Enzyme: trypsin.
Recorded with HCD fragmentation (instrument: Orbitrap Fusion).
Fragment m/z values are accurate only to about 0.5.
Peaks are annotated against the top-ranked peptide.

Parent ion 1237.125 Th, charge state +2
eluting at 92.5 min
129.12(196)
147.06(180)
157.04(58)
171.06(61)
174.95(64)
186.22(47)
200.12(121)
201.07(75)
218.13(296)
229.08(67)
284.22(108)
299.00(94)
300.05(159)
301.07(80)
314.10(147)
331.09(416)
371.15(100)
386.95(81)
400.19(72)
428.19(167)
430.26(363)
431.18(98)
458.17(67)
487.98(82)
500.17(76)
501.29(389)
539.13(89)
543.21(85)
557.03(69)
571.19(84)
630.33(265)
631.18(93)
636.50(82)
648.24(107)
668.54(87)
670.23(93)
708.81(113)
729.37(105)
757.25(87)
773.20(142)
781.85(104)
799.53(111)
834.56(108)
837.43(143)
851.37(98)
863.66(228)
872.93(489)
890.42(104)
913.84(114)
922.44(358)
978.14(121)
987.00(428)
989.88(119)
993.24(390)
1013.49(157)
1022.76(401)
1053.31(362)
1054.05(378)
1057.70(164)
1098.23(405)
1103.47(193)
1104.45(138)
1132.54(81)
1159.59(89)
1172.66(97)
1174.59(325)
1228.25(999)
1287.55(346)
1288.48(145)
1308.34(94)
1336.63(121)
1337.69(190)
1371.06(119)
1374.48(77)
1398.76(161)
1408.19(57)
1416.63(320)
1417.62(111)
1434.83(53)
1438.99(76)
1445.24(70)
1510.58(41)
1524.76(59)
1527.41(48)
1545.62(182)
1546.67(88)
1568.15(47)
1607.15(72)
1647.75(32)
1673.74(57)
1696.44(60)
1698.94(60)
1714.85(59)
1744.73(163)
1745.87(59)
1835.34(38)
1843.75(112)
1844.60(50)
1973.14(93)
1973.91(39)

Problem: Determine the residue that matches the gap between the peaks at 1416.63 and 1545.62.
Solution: The two peaks differ by 128.99; this matches glutamate (E), residue mass 129.04.

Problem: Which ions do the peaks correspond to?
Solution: y_1 +K at 147.06 | y_2 +A at 218.13 | y_3 +L at 331.09 | y_4 +V at 430.26 | y_5 +A at 501.29 | y_6 +E at 630.33 | y_7 +V at 729.37 | y_10 +EQA at 1057.70 | y_18^2 at 993.24 | y_21^2 +LMD at 1172.66 | b_7 at 890.42 | b_9 +NV at 1103.47 | b_10 +A at 1174.59 | b_11 +L at 1287.55 | b_12 +E at 1416.63 | b_12^2 at 708.81 | b_13 +E at 1545.62 | b_14 +Q at 1673.74 | b_14^2 at 837.43 | b_15 +A at 1744.73 | b_15^2 at 872.93 | b_16 +V at 1843.75 | b_16^2 at 922.44 | b_17^2 +E at 987.00 | b_18^2 +A at 1022.76 | y_1-H2O at 129.12 | y_2-H2O at 200.12 | y_3-NH3 at 314.10 | precursor-H2O^2 at 1228.25 | y_4 isotope at 431.18 | y_6 isotope at 631.18 | b_9 isotope at 1104.45 | b_11 isotope at 1288.48 | b_12 isotope at 1417.62 | b_13 isotope at 1546.67 | b_15 isotope at 1745.87 | b_16 isotope at 1844.60

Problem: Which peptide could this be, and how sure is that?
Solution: ELMDNMRNVALEEQAVEAVLAK
Assignment confidence: very strong, 99%

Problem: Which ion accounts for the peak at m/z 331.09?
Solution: The annotation at m/z 331.09 is y_3, which stands for the last 3 residues (LAK), charge 1+.

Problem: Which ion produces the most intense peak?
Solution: The ion at m/z 1228.25 is precursor-H2O^2, corresponding to the whole peptide after loss of water.

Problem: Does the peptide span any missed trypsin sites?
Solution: 1; cleavage was missed after R7.

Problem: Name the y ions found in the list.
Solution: y1, y2, y3, y4, y5, y6, y7, y10, y18 and y21.